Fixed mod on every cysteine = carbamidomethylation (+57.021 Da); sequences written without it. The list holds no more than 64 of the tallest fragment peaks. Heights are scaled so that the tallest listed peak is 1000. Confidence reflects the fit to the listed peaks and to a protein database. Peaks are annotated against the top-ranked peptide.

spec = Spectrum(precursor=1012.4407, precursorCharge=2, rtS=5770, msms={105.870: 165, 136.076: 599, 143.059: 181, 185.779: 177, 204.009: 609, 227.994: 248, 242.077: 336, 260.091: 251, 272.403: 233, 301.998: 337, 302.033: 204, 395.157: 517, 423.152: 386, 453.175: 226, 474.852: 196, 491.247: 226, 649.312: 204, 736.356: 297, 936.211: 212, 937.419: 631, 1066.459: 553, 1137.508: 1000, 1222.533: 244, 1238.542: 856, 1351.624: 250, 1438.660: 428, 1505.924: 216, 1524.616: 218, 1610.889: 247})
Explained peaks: y(4) at 491.247 | y(6) at 649.312 | y(7) at 736.356 | y(9) at 937.419 | y(10) at 1066.459 | y(11) at 1137.508 | y(12) at 1238.542 | y(13) at 1351.624 | y(14) at 1438.660 | b(3) at 260.091 | b(4) at 423.152 | b(3)-H2O at 242.077 | a(4) at 395.157 | imm. Y at 136.076
Interpretation: DSGYYSLTAENSSGTDTQK - 99%
Modified residues: none | Monoisotopic mass: 2022.8654 Da | Mass error: +0.7 ppm | Explained intensity: 64% | Backbone bonds with an ion: 11 of 18 | Species: Homo sapiens | Precursor neutral mass: 2022.867 Da

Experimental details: Sample: Homo sapiens. Proteolysis: trypsin. Fragment ions were generated by HCD.